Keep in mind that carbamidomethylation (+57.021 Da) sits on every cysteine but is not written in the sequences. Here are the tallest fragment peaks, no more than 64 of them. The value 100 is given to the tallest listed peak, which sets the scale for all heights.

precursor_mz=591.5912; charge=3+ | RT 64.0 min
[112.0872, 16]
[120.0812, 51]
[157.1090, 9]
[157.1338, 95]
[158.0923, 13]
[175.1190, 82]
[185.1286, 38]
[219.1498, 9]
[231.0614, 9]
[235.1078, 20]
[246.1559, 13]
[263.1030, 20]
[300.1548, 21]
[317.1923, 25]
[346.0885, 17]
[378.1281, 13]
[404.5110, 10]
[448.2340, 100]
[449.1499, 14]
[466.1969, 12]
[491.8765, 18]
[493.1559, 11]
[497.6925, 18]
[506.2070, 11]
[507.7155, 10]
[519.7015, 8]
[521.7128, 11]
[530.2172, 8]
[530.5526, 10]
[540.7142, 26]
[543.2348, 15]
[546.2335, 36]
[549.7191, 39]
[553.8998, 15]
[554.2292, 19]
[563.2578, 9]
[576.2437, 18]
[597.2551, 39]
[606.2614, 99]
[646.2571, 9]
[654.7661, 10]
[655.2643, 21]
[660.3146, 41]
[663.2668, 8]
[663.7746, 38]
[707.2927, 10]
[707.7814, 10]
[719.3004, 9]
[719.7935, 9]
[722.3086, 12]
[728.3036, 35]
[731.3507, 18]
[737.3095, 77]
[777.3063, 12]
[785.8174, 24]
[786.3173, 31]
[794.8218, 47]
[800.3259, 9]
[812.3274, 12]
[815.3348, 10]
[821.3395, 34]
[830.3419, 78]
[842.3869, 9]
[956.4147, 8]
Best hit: not identified
Observed mass: 1771.752 Da

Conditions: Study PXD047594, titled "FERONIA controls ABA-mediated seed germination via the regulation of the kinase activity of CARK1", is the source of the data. The sample analysed here came from Arabidopsis thaliana. Sample details: material: immunoprecipitated protein; extract: immunoprecipitation, tryptic digest. The proteins underwent trypsin digestion. Acquisition details: instrument Q Exactive HF, fragmentation HCD.